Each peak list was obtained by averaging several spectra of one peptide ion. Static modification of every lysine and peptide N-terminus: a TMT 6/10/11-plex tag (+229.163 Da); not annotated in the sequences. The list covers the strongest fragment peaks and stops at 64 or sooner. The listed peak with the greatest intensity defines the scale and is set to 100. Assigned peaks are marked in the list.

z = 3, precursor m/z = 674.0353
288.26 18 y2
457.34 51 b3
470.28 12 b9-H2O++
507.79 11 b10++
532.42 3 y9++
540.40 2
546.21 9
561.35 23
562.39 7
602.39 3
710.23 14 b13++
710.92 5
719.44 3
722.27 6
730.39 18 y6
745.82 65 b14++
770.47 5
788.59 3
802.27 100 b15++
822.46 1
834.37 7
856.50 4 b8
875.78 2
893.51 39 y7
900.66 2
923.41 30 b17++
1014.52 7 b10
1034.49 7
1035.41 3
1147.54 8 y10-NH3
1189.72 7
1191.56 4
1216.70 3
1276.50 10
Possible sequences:
1. GAVPSGASTGIYEALELR, 0.90
Molecular formula: C86[13C]4H147N22[15N]O29; Calculated monoisotopic mass: 2019.0840 Da; Share of listed intensity explained: 77%; Backbone bonds with an ion: 11 of 17; Protein: Enolase 1 (ENO1, P26301)

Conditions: The analysed material came from Zea mays. Fragmentation technique: CID. Fragment masses are of low resolution, good to about 0.5 m/z.